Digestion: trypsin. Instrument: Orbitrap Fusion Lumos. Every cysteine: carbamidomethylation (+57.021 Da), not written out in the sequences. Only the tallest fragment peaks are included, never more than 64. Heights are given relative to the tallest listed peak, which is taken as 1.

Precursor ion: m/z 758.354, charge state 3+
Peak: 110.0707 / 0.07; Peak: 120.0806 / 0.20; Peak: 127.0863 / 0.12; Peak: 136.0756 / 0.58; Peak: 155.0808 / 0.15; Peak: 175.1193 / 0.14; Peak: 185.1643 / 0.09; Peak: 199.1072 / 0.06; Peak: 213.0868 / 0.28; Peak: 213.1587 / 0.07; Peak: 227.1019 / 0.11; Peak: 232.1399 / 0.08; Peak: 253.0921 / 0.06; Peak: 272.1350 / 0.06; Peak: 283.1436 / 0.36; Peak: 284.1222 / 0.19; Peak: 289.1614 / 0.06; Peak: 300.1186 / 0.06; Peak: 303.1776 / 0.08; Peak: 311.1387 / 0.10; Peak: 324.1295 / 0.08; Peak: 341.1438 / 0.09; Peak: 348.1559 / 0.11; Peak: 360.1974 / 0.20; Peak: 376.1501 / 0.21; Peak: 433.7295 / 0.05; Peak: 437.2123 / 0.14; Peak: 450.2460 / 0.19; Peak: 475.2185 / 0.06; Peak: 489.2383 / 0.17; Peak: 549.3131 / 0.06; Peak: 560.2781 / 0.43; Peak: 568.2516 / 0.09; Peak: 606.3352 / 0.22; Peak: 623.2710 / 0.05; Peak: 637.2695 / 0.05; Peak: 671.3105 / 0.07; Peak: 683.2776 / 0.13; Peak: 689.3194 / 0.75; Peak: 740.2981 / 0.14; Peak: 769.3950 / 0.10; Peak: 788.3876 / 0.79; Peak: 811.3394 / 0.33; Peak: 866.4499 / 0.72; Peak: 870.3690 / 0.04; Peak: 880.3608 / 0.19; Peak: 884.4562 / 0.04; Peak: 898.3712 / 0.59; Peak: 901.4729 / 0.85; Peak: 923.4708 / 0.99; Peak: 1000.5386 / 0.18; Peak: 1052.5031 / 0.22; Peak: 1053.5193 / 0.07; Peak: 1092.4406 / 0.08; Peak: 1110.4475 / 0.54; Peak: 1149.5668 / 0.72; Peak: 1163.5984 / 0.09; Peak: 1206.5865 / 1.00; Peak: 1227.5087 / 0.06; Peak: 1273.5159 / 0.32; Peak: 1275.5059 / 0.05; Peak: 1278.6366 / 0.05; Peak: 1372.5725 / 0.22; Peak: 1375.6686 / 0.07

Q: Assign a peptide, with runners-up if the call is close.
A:
1) HDAIMDGASPDYVLVEAEANR (prob. 0.99)

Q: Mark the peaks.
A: 110.0707 (imm(H)), 136.0756 (imm(Y)), 175.1193 (y1), 185.1643 (internal VL-CO), 213.0868 (internal PD), 213.1587 (internal VL), 253.0921 (b2), 272.1350 (y2-NH3), 289.1614 (y2), 300.1186 (internal SPD), 324.1295 (b3), 360.1974 (y3), 376.1501 (internal PDY), 437.2123 (b4), 475.2185 (internal PDYV), 489.2383 (y4), 560.2781 (y5), 568.2516 (b5), 671.3105 (y6-H2O), 683.2776 (b6), 689.3194 (y6), 740.2981 (b7), 788.3876 (y7), 811.3394 (b8), 870.3690 (a9), 880.3608 (b9-H2O), 884.4562 (y8-NH3), 898.3712 (b9), 901.4729 (y8), 1000.5386 (y9), 1092.4406 (b11-H2O), 1110.4475 (b11), 1163.5984 (y10), 1273.5159 (b12), 1278.6366 (y11), 1372.5725 (b13), 1375.6686 (y12)